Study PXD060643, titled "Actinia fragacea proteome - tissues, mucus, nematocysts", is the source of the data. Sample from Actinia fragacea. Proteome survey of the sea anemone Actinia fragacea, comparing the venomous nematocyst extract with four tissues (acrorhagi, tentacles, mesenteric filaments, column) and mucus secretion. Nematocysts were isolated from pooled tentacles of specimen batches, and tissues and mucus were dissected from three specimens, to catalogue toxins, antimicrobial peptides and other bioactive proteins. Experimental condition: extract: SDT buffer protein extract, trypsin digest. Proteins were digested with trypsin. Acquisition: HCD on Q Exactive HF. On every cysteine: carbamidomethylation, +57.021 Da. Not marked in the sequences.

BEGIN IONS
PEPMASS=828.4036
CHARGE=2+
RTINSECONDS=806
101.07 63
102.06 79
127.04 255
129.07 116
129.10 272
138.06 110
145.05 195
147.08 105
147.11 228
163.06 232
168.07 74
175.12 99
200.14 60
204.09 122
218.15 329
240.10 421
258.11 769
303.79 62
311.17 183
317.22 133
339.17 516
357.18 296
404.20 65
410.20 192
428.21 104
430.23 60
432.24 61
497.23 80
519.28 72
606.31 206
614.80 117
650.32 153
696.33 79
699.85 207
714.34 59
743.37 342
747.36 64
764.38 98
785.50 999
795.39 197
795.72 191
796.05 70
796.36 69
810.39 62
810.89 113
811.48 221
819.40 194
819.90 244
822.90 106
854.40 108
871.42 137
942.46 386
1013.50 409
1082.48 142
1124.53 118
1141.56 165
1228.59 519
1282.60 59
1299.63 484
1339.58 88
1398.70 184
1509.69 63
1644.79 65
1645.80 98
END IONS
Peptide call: EQVASQAAQHSSDVAK
Chance of being right: 99%
Molecular formula: C67H110N22O27 | Calculated monoisotopic mass: 1654.7911 Da | Cleavages seen: 14 of 15 | Precursor neutral mass: 1654.793 Da | Residues whose order the peaks leave open: E1-Q2
Peak assignments:
m/z 258.11: b2
m/z 1228.59: y12
m/z 339.17: b3-H2O
m/z 1299.63: y13
m/z 240.10: b2-H2O
m/z 1013.50: y10
m/z 942.46: y9
m/z 743.37: y7
m/z 218.15: y2
m/z 357.18: b3
m/z 129.10: y1-H2O
m/z 819.90: p-H2O++ isotope
m/z 147.11: y1
m/z 699.85: y14++
m/z 606.31: y6
m/z 819.40: p-H2O++
m/z 410.20: b4-H2O
m/z 1398.70: y14
m/z 1141.56: y11
m/z 650.32: y13++
m/z 871.42: y8
m/z 317.22: y3
m/z 1124.53: y11-NH3
m/z 614.80: y12++
m/z 854.40: y8-NH3
m/z 428.21: b4
m/z 1339.58: b13
m/z 497.23: b5-H2O
m/z 102.06: a1
m/z 696.33: b7-H2O
m/z 519.28: y5
m/z 101.07: Q immonium
m/z 1509.69: b15
m/z 432.24: y4
m/z 200.14: y2-H2O
m/z 714.34: b7
m/z 1282.60: y13-NH3